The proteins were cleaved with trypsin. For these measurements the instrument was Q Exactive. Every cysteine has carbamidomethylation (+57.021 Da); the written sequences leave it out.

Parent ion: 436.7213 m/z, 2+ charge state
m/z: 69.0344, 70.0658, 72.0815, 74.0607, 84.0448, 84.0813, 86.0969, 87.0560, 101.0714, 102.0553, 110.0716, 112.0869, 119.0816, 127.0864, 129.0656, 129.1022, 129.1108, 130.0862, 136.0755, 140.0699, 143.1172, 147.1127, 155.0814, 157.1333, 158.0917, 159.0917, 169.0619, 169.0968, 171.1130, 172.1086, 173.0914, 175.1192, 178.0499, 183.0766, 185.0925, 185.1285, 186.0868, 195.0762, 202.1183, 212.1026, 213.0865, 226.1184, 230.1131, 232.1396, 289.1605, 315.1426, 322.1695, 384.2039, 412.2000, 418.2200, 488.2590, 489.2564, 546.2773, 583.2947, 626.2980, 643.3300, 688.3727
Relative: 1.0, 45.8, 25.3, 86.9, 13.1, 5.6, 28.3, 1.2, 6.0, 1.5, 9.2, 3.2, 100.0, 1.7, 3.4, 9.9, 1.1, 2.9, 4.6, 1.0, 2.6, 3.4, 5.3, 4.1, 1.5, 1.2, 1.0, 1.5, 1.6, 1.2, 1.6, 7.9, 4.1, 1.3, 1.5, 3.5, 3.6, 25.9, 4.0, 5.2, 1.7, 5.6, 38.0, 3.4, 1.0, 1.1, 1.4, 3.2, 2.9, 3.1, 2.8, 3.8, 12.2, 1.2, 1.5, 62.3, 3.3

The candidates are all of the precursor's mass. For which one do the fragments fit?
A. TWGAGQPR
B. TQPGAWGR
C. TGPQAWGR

The answer is B, TQPGAWGR. Matched b and y ions stand at 1 for A, 8 for B and 4 for C.

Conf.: almost certain, 99%
Annotation: [(70.0658, "immonium P"), (74.0607, "a1"), (84.0448, "immonium Q-NH3"), (101.0714, "immonium Q"), (112.0869, "immonium R-NH3"), (127.0864, "int. PG-CO"), (129.0656, "int. GA"), (155.0814, "int. PG"), (158.0917, "y1-NH3"), (159.0917, "immonium W"), (175.1192, "y1"), (202.1183, "a2"), (212.1026, "b2-H2O"), (213.0865, "b2-NH3"), (226.1184, "int. QP"), (230.1131, "b2"), (232.1396, "y2"), (315.1426, "int. GAW"), (322.1695, "y6++"), (412.2000, "int. PGAW"), (418.2200, "y3"), (489.2564, "y4"), (546.2773, "y5"), (626.2980, "y6-NH3"), (643.3300, "y6")]